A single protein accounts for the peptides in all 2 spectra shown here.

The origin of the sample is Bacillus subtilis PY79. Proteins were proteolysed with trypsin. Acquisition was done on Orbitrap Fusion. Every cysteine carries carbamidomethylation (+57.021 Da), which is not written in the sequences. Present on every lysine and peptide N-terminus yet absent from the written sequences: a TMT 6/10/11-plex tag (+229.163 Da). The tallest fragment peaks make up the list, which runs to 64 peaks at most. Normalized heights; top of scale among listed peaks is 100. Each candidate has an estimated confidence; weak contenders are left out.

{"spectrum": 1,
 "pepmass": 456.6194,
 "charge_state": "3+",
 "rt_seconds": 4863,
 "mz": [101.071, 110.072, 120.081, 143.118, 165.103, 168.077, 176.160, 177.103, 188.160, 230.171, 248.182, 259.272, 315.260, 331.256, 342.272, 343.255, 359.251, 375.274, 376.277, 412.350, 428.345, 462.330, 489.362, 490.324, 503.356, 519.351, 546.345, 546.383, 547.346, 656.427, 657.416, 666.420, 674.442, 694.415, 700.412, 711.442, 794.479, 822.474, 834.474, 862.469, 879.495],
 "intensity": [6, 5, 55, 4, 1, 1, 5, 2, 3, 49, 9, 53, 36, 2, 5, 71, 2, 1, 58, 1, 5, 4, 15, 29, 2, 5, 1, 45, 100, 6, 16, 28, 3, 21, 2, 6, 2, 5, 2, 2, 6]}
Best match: IFGFQGLK
P(correct): 0.99
Other possibilities: none in contention
Marked peaks:
b3	547.35
b1	343.26
y1	376.28
immonium F	120.08
intact tag	230.17
y3	546.38
a1	315.26
b2	490.32
a4	666.42
b4	694.42
y4-17	657.42
y2	489.36
immonium Q	101.07
b6	879.50
y4-18	656.43
a3	519.35
b5	822.47
a2	462.33
y4	674.44
a5	794.48
y1-17	359.25
b6-17	862.47

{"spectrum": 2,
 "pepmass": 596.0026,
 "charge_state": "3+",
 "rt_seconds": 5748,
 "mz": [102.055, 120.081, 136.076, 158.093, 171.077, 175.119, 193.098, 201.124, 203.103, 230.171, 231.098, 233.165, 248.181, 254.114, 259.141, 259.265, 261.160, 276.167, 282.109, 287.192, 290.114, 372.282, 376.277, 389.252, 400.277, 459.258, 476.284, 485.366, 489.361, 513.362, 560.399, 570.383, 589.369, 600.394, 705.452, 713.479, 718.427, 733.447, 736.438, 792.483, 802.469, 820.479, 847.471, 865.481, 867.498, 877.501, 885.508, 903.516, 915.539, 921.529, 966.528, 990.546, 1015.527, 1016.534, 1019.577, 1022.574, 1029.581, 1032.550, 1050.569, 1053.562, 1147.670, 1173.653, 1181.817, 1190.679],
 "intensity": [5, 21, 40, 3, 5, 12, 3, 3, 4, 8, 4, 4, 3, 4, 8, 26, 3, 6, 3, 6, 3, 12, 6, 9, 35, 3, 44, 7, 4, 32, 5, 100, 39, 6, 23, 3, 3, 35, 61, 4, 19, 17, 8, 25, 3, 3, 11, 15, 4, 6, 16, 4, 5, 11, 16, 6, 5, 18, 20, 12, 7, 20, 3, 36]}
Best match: GLIGYSTEFLSLTR
P(correct): 0.99
Other possibilities: none in contention
Marked peaks:
b4	570.38
y6	736.44
y4	476.28
immonium Y	136.08
y5	589.37
b5	733.45
b2	400.28
b3	513.36
y7	865.48
a5	705.45
immonium F	120.08
b8	1050.57
b6-18	802.47
b6	820.48
y8	966.53
b7-18	903.52
y9	1053.56
y1	175.12
a2	372.28
y3	389.25
y7-18	847.47
intact tag	230.17
y2-17	259.14
a3	485.37
b7	921.53
a8	1022.57
b1	287.19
y2	276.17
immonium E	102.06
int TE	231.10
int FL-28	233.17
a6	792.48
int TE-28	203.10
y6-18	718.43
y1-17	158.09
int LS	201.12
y4-17	459.26
int FL	261.16

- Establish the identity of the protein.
  Large ribosomal subunit assembly factor BipA (bipA, O07631).

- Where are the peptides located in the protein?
  IFGFQGLK (256-263), GLIGYSTEFLSLTR (449-462).

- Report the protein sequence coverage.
  The peptides cover 22 of the 612 residues, i.e. 4%.